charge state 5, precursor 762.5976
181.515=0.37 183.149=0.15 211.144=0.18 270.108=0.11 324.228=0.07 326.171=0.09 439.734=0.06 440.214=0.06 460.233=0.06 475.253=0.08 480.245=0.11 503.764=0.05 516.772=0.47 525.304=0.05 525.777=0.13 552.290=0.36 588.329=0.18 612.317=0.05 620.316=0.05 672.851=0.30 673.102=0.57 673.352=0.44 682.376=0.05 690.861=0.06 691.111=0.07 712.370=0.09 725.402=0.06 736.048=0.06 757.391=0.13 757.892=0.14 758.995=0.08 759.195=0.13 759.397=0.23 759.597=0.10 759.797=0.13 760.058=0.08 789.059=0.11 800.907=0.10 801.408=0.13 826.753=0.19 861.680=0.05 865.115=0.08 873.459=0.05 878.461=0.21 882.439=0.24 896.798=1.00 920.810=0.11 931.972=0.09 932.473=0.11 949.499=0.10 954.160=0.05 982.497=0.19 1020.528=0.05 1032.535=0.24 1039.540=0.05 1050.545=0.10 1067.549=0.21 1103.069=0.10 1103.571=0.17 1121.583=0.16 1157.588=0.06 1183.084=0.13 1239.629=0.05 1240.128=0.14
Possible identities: {"LPDNLPLDATAPLLC(cam)AGITVYSPMKHFGLDKPGMR": 0.98}
Modifications: carbamidomethylation on C15
Formula: C171H274N44O48S3
Calculated mass: 3807.9514 Da
Explained intensity: 59%
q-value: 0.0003
Source protein: Enoyl reductase (ER) domain-containing protein (CHLRE_03g207800v5, A0A2K3DYW8)
Residues: 216-250
Species: Chlamydomonas reinhardtii
Observed mass: 3807.952 Da
Fragment annotation:
183.149: a2
211.144: b2
324.228: int(LPL)
326.171: b3
440.214: b4
460.233: y4
588.329: y5
612.317: int(PLLC(cam)AG)
757.391: y13++
757.892: y13++ isotope
758.995: parent-H2O^5
759.195: parent-NH3^5
759.397: parent-NH3^5 isotope
759.597: parent-NH3^5 2nd isotope
759.797: parent-NH3^5 3rd isotope
789.059: y21+++
800.907: y14++
801.408: y14++ isotope
826.753: y22+++
873.459: y8
878.461: b8
882.439: y15++
896.798: y24+++
931.972: y16++
932.473: b9-NH3
949.499: b9
954.160: y26+++
982.497: y17++
1020.528: y9
1032.535: b10-H2O
1050.545: b10
1067.549: y19++
1103.069: y20++
1103.571: b11-H2O
1121.583: b11
1157.588: y10
1183.084: y21++
1239.629: y22++
1240.128: y22++ isotope

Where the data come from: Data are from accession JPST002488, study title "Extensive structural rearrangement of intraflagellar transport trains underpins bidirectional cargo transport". Material from Chlamydomonas reinhardtii was analysed. Sample conditions: strain: CC-4422 (dhc1b-3, mt+); genotype: dhc1b-3 temperature-sensitive dynein-2 heavy chain mutant; material: cilia; treatment: 34 °C for 10 hours, in situ DSSO cross-linking; medium: Tris-acetate-phosphate (TAP); extract: DSSO cross-linked peptides, size exclusion chromatography fraction; fraction: SEC B2. Peptides were generated by digestion with trypsin. Tandem mass spectra were obtained on Orbitrap Eclipse.